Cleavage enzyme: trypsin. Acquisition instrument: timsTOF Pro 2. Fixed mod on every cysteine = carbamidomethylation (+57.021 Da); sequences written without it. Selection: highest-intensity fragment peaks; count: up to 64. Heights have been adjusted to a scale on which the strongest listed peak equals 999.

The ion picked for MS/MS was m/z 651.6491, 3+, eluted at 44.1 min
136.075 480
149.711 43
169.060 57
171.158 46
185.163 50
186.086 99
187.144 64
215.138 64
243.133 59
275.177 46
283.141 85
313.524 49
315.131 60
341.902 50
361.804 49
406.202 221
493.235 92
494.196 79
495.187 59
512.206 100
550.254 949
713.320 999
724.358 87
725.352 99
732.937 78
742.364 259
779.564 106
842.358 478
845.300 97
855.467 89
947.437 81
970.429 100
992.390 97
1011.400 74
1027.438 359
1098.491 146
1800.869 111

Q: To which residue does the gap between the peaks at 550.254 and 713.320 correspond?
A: Gap of 163.066 observed, consistent with residue mass 163.063 for tyrosine (Y).

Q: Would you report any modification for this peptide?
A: No, nothing to report.

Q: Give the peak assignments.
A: 406.202 is y_4+, 493.235 is y_5+, 550.254 is y_6+, 713.320 is y_7+, 842.358 is y_8+, 970.429 is y_9+, 1027.438 is y_10+, 1098.491 is y_11+, 742.364 is b_7+, 855.467 is b_8+, 169.060 is b_2-H2O+, 512.206 is b_5-H2O+, 724.358 is b_7-H2O+, 725.352 is b_7-NH3+, 186.086 is GQ internal, 187.144 is TI-CO internal, 215.138 is TI internal, 315.131 is GQE internal, 136.075 is immonium Y

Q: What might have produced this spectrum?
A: EGNQTIVLAGQEYGSGSSR
Chance of being right: 99%

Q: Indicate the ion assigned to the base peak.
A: That's y_7+ at m/z 713.320, in other words the last 7 residues (YGSGSSR), charge 1+.

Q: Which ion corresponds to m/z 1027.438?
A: m/z 1027.438 = y_10+; the last 10 residues (GQEYGSGSSR), charge 1+.

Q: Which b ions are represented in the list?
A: b7 and b8.

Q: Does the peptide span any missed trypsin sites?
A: It has none.